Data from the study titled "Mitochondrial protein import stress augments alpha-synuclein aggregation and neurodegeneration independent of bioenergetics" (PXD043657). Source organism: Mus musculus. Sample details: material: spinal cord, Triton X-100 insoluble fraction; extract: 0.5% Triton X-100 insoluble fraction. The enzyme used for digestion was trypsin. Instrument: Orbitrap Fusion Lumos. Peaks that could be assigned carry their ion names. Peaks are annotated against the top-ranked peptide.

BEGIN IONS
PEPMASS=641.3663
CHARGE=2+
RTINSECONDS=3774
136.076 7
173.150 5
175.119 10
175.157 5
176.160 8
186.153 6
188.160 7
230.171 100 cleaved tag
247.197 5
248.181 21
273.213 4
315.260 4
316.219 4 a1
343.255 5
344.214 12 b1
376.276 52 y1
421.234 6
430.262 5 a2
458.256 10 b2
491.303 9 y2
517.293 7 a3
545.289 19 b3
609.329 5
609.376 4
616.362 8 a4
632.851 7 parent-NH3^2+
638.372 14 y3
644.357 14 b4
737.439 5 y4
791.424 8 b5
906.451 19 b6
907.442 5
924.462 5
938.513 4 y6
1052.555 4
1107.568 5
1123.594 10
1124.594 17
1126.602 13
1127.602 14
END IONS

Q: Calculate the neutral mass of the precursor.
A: The m/z less the proton mass (1.00728), all multiplied by 2, is 1280.718 Da.

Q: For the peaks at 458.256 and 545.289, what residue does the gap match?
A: Gap 87.033: serine (S), residue mass 87.032.

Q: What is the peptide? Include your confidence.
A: (tmt)-NNSVFDK(tmt)
Reliability: very high, 99%

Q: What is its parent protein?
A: NEDD4-like E3 ubiquitin-protein ligase WWP1 (Wwp1, Q8BZZ3), residues 318 to 324.

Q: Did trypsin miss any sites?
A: None were missed.

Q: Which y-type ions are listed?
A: y1, y2, y3, y4 and y6.